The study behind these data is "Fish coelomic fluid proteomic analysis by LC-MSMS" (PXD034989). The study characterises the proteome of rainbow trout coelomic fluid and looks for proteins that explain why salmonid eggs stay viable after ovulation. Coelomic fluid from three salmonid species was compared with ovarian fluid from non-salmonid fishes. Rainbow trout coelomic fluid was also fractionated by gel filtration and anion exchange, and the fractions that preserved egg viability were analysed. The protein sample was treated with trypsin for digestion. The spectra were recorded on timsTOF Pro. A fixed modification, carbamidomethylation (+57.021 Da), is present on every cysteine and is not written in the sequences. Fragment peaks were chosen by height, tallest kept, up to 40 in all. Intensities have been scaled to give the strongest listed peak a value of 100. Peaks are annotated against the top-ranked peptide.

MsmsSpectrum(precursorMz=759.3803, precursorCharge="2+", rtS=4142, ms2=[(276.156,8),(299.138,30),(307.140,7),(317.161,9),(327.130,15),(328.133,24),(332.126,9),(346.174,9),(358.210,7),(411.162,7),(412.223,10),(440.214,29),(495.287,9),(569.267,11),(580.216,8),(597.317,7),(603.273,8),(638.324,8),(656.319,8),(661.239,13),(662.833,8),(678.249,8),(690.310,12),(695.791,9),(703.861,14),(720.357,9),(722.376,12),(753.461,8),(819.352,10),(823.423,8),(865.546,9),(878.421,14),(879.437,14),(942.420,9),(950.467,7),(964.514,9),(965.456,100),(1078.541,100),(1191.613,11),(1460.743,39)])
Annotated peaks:
| m/z | ion |
|---|---|
| 276.156 | y2+ |
| 299.138 | a2+ |
| 327.130 | b2+ |
| 412.223 | a3+ |
| 440.214 | b3+ |
| 720.357 | y6+ |
| 878.421 | y8+ |
| 964.514 | b9-H2O+ |
| 965.456 | y9+ |
| 1078.541 | y10+ |
| 1191.613 | y11+ |
Sequence: YYILSGTALEMEK
Estimated confidence: secure, 99%
Modified residues: none
Calculated mass: 1516.7483 Da
Precursor error: -1.5 ppm
Bonds covered: 6 of 12
From protein: Alpha-2-macroglobulin-like (LOC109049480, A0A9Q9X528)
Protein positions: 700-712
Precursor neutral mass: 1516.746 Da